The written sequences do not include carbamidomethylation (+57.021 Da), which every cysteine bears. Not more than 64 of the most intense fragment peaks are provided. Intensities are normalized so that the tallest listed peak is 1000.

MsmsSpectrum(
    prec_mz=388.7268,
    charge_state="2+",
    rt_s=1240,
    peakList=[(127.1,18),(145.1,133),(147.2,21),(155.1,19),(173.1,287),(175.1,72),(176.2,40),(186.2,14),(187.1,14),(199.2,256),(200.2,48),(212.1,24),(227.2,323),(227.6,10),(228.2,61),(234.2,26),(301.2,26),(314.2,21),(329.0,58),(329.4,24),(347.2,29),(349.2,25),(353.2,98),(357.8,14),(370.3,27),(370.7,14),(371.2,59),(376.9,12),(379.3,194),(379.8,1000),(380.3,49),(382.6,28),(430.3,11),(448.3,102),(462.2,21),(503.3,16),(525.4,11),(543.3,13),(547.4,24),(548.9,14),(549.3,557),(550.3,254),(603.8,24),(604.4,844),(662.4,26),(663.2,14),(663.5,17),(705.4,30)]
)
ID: ATGVTLSK 99%
Formula: C33H61N9O12
Explained intensity: 53%
Bonds covered: 7 of 7
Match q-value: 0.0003
Species: Prymnesium parvum
Observed mass: 775.439 Da
Fragment matches:
145.1: a2+
147.2: y1+
173.1: b2+
212.1: b3-H2O+
234.2: y2+
301.2: a4+
347.2: y3+
353.2: y7++
379.8: parent-H2O++
448.3: y4+
547.4: y5+
604.4: y6+
705.4: y7+

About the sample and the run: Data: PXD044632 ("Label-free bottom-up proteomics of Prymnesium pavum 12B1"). The sample derives from Prymnesium parvum. Recorded for this sample: strain: 12B1; material: lyophilized cell pellet; extract: tryptic peptides (urea/SDS lysate). Proteolysis was carried out with trypsin. Acquired on Orbitrap Fusion with CID. Low-resolution MS/MS; allow 0.5 m/z on fragment masses.